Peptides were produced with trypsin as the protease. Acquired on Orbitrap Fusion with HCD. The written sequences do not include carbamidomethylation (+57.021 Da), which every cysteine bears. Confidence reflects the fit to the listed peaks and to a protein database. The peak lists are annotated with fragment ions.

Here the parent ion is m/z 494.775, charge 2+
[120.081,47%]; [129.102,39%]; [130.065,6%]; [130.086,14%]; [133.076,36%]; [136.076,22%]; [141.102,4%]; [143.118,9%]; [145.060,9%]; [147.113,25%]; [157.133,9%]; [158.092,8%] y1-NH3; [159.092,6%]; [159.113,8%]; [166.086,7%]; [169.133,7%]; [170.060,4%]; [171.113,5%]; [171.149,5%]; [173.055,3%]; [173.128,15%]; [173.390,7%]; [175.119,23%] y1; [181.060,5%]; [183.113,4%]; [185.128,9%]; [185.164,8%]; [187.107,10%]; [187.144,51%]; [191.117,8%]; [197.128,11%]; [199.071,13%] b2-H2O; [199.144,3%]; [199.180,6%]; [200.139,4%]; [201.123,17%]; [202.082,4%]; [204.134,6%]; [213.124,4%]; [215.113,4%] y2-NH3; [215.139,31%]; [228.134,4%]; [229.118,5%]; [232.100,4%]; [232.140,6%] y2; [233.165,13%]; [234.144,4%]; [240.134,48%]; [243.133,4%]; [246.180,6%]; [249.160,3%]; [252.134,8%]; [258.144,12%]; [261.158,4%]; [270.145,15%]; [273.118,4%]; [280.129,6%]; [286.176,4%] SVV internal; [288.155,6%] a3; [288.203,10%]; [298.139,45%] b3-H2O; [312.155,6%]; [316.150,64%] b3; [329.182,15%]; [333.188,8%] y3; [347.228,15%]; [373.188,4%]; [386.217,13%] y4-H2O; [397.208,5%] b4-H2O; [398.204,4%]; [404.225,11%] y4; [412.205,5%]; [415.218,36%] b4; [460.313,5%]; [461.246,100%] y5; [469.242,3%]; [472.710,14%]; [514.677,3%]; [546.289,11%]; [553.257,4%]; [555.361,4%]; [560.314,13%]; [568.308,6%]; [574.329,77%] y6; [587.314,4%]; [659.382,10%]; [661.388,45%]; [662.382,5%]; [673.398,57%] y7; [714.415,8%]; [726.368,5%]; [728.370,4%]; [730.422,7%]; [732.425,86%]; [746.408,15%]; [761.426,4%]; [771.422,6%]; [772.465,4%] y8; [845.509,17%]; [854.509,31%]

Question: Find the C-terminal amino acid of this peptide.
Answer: R, that is, arginine.

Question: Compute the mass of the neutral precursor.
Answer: 987.535 Da, calculated as (m/z − 1.00728) × 2.

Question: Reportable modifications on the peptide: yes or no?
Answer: Yes, it bears acetylation on the N-terminus.

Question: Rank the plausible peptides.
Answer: [Acetyl]-SSVVLGATGR
Probability correct: 99%
Runners-up: none in contention

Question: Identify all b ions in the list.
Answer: b3 and b4.

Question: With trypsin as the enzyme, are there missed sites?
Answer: No.

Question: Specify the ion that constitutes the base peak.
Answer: That's y5 at m/z 461.246, in other words the last 5 residues (GATGR), charge 1+.